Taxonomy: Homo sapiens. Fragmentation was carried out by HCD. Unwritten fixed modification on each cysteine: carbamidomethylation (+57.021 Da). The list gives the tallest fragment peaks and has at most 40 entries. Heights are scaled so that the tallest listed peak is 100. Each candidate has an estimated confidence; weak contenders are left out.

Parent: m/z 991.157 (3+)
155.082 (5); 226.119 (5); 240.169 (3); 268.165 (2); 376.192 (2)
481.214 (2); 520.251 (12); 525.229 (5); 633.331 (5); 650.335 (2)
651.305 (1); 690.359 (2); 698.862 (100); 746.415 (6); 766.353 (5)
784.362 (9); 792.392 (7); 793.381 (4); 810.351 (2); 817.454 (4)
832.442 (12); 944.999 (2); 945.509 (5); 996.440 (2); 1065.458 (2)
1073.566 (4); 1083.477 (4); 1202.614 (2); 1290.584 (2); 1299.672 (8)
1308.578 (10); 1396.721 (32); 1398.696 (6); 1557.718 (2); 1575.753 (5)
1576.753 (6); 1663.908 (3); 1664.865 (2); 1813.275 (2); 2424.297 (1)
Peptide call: AGPSWGDLPDSPQPGLPPEQQALLGSGGSR
ID confidence: 99%
Elemental formula: C129H199N37O44; Monoisotopic mass: 2970.4472 Da; Intensity explained: 89%; Backbone bonds with an ion: 15 of 29; Species: Homo sapiens; Observed mass: 2970.449 Da
Ion assignments: 155.082: int(GP) | 226.119: b3 | 268.165: int(PGL) | 376.192: y4 | 481.214: b5-H2O | 520.251: y6 | 525.229: int(PDSPQ) | 633.331: y7 | 650.335: y13++ | 690.359: y14-NH3++ | 698.862: y14++ | 746.415: y8 | 766.353: b8-H2O | 784.362: b8 | 817.454: y9 | 832.442: y17++ | 944.999: y19++ | 945.509: y10 | 996.440: b10 | 1065.458: b11-H2O | 1073.566: y11 | 1083.477: b11 | 1202.614: y12 | 1290.584: b13-H2O | 1299.672: y13 | 1308.578: b13 | 1396.721: y14 | 1557.718: b16-H2O | 1575.753: b16 | 1576.753: b16 M+1